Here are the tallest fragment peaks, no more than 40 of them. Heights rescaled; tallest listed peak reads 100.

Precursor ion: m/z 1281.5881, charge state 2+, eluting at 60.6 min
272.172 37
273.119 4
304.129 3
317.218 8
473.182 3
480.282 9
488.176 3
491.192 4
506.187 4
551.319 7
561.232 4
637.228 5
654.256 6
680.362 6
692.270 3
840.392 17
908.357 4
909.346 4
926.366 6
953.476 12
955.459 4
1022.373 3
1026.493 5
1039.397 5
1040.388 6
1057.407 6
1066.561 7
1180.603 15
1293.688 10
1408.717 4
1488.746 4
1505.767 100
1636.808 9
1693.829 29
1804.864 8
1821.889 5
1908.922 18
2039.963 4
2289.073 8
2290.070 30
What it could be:
1. YSASNMSQGMPDINLLC[Carbamidomethyl]EAYGIK (confidence 99%)
Modified residues: carbamidomethylation on C17
Chemical formula: C109H172N28O37S3
Monoisotopic mass: 2561.1600 Da
Error: +0.6 ppm
Bond coverage: 16 of 22
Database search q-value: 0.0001
Species: Synechocystis sp.
Annotated peaks: 1505.767: y13; 1693.829: y15; 1908.922: y17; 840.392: y7; 1180.603: y10; 953.476: y8; 1293.688: y11; 1636.808: y14; 480.282: y4; 1804.864: y16-NH3; 317.218: y3; 1066.561: y9; 551.319: y5; 680.362: y6; 926.366: b9; 654.256: b6; 1057.407: b10; 1040.388: b10-NH3; 1821.889: y16; 1039.397: b10-H2O; 637.228: b6-NH3; 909.346: b9-NH3; 1408.717: y12; 2039.963: y18; 273.119: internal ASN; 908.357: b9-H2O; 506.187: b5-NH3; 1488.746: y13-NH3; 304.129: b3-H2O

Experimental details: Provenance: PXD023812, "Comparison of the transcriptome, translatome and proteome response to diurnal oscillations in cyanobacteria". Organism: Synechocystis sp. PCC 6803 substr. GT-I. The sample: strain: PCC 6803 substrain GT-I; material: cells; medium: BG-11; setting: turbidostat photobioreactor, artificial day-night light regime, 7% CO2. The proteins underwent trypsin digestion. Note that the data were acquired on Q Exactive HF with HCD fragmentation.